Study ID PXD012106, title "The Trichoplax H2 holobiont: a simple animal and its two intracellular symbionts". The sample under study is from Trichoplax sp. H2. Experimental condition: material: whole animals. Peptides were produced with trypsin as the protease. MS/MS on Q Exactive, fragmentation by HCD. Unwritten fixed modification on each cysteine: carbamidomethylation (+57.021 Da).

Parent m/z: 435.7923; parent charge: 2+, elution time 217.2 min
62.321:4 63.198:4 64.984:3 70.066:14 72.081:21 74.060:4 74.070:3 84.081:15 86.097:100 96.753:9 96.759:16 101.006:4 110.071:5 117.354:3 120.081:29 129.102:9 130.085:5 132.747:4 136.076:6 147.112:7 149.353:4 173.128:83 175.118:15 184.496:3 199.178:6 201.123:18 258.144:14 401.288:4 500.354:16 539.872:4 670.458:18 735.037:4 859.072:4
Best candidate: SLGLVILR (very high)
Backbone bonds with an ion: 5 of 7 | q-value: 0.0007 | From protein: Small nuclear ribonucleoprotein-associated protein (TRIADDRAFT_37531, B3RV75) | Observed mass: 869.570 Da | Order taken from the database: S1-L2
Fragment annotation: 72.08: immonium V, 86.10: immonium L/I, 173.13: a2, 175.12: y1, 201.12: b2, 258.14: b3, 401.29: y3, 500.35: y4, 670.46: y6